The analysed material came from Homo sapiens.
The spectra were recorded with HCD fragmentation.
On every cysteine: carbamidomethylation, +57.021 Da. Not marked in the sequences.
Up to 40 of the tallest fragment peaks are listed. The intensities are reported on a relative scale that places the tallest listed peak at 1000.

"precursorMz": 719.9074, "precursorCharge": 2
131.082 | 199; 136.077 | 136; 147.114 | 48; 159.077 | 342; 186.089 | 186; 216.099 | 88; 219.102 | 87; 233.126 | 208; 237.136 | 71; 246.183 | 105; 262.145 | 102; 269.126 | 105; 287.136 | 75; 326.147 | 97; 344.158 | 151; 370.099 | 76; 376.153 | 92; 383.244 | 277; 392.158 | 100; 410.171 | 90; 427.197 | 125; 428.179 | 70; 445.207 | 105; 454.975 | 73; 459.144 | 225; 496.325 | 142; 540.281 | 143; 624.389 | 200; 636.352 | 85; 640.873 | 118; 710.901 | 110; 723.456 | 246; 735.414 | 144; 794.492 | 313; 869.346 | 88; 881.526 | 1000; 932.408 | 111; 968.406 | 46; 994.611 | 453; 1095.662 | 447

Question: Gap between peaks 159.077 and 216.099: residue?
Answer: The separation is 57.022, consistent with glycine (G) at residue mass 57.021.

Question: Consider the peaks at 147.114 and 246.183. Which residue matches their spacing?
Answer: With a residue mass of 99.068, valine (V) matches the gap of 99.069.

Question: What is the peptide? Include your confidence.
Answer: SAGQTLSAVQLHVK
Probability correct: 99%

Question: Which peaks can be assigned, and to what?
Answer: 147.114 (y1), 246.183 (y2), 383.244 (y3), 496.325 (y4), 624.389 (y5), 723.456 (y6), 794.492 (y7), 881.526 (y8), 994.611 (y9), 1095.662 (y10), 640.873 (y12(2+)), 159.077 (b2), 216.099 (b3), 344.158 (b4), 445.207 (b5), 326.147 (b4-H2O), 427.197 (b5-H2O), 428.179 (b5-NH3), 540.281 (b6-H2O), 131.082 (a2), 710.901 (parent-H2O(2+)), 186.089 (internal GQ), 237.136 (internal HV), 269.126 (internal GQT-H2O), 287.136 (internal GQT)

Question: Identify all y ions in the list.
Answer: y1, y2, y3, y4, y5, y6, y7, y8, y9, y10 and y12.

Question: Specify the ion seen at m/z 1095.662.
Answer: m/z 1095.662 = y10; the last 10 residues (TLSAVQLHVK), charge 1+.

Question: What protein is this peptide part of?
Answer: Obscurin-like protein 1 (OBSL1, O75147), residues 324 to 337.

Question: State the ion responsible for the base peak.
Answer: The ion y8 gives the peak at m/z 881.526; it corresponds to the last 8 residues (SAVQLHVK), charge 1+.